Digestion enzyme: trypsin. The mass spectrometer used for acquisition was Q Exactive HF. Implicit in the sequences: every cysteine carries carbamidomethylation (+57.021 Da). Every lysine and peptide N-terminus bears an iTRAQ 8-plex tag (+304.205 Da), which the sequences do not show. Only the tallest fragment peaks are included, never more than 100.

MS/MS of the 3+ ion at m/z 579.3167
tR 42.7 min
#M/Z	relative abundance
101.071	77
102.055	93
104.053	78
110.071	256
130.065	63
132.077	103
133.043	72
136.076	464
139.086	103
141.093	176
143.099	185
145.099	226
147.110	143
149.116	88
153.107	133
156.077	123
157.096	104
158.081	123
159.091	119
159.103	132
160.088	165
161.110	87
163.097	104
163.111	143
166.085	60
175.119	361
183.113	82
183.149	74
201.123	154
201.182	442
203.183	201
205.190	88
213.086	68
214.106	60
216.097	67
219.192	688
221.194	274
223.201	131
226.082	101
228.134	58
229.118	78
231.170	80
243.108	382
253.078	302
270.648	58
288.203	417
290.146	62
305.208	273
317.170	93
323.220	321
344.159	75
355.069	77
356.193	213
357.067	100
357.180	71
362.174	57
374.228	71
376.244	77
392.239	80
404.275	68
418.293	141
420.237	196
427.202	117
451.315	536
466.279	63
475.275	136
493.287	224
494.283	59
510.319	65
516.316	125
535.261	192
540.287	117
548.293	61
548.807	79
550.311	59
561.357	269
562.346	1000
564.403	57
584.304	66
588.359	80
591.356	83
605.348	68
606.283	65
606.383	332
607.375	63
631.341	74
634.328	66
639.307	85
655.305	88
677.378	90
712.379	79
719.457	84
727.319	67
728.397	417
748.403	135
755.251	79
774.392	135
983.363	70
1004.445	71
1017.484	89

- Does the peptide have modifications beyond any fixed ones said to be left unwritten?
  No modification to report.

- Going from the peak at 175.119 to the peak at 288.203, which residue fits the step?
  gap=113.084; residue=leucine or isoleucine (L/I); residue mass=113.084

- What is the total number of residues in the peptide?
  The peptide is 13 residues long.

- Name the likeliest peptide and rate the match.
  1. STLISSDPDLDLR, probability 99%

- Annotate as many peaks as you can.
  175.119 → y1
288.203 → y2
356.193 → y6-17^2
392.239 → b1
475.275 → b2-18
493.287 → b2
516.316 → y4
588.359 → b3-18
606.383 → b3
631.341 → y5
719.457 → b4
728.397 → y6
1017.484 → y9

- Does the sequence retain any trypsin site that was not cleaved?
  Missed sites: 0.

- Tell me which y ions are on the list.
  y1, y2, y4, y5, y6 and y9.